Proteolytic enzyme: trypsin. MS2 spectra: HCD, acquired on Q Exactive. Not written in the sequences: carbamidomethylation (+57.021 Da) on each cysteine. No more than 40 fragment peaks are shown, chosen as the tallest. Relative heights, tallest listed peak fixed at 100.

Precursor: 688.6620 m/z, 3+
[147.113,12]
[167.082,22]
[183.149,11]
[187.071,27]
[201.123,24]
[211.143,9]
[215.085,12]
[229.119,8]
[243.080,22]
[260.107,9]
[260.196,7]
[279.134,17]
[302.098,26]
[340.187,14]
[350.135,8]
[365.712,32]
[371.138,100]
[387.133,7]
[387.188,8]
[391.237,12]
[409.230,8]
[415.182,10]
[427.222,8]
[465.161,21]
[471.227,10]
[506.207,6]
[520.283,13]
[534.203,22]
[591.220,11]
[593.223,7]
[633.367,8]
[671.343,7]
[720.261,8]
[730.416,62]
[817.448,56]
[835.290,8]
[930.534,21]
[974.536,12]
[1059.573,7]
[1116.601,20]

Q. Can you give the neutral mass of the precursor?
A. Neutral mass: 2062.964 Da; formula: (m/z − 1.00728) × 3.

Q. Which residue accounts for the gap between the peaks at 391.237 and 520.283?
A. Between the peaks lies a gap of 129.046, matching glutamate (E), for which the residue mass is 129.043.

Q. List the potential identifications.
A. [Gln->pyro-Glu]-QMQYGEDLGELSPIEMLK (high, 99%)

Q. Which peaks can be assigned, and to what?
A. [(147.11, "y1"), (183.15, "internal-PI-CO"), (187.07, "internal-GE"), (201.12, "internal-LS"), (211.14, "internal-PI"), (215.09, "a2"), (229.12, "internal-DL"), (243.08, "b2"), (260.11, "internal-MQ"), (260.20, "y2"), (302.10, "internal-GED"), (340.19, "internal-PIE"), (350.14, "internal-YGE"), (365.71, "y6(2+)"), (371.14, "b3"), (387.19, "internal-GELS"), (391.24, "y3"), (409.23, "y7(2+)"), (415.18, "internal-GEDL"), (427.22, "internal-ELSP"), (465.16, "internal-YGED"), (471.23, "internal-PIEM"), (506.21, "a4"), (520.28, "y4"), (534.20, "b4"), (591.22, "b5"), (633.37, "y5"), (720.26, "b6"), (730.42, "y6"), (817.45, "y7"), (835.29, "b7"), (930.53, "y8"), (1059.57, "y9"), (1116.60, "y10")]

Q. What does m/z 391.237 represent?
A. mz=391.237; ion=y3; description=the last 3 residues (MLK), charge 1+

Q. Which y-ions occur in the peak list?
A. y1, y2, y3, y4, y5, y6, y7, y8, y9 and y10.

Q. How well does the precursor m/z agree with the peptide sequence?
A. That is an error of +2.4 ppm, since the calculated m/z is 688.6603.

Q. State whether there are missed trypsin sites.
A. Zero missed sites.